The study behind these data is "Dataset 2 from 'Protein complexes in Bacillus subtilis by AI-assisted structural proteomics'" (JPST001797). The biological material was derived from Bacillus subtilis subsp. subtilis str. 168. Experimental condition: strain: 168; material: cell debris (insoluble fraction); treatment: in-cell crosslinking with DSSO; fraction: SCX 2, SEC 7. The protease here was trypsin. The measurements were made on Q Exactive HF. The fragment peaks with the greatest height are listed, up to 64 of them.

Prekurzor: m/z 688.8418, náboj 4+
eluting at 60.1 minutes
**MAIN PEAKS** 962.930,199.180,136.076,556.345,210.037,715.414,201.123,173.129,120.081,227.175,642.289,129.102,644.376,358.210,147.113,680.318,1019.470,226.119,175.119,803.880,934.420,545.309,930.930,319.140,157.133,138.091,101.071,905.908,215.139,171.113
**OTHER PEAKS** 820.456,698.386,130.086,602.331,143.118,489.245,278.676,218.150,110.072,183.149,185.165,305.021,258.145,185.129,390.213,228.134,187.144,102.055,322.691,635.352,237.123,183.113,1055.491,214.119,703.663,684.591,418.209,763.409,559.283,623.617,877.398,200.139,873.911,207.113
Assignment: LIGFNVAIGGGM(ox)GM(ox)THGDTATYPQLAK - very strong
Molecular formula: C120H190N32O38S2
Calculated mass: 2751.3360 Da
Backbone bonds with an ion: 13 of 26
From protein: Sulfite reductase [NADPH] hemoprotein beta-component (cysI, O32213)
Residues: 246-272
Organism: Bacillus subtilis
Observed mass: 2751.338 Da
Matched peaks:
101.071,immonium Q
110.072,immonium H
120.081,immonium F
129.102,y1-H2O
130.086,y1-NH3
136.076,immonium Y
143.118,internal IG-CO
147.113,y1
157.133,internal AI-CO
171.113,internal IG
185.129,internal AI
199.180,a2
200.139,y2-H2O
201.123,y2-NH3
214.119,internal NV
218.150,y2
226.119,internal PQ
227.175,b2
228.134,internal IGG
278.676,y5^2
319.140,internal GFN
418.209,internal GFNV
545.309,b5
556.345,y5
642.289,y19^3
644.376,b6
684.591,precursor-NH3^4
698.386,b7-NH3
703.663,y21^3
715.414,b7
803.880,y15^2
820.456,y7
873.911,y17-CH4SO^2
877.398,y16^2
905.908,y17^2
930.930,y19-CH4SO^2
934.420,y18^2
962.930,y19^2
1019.470,y20^2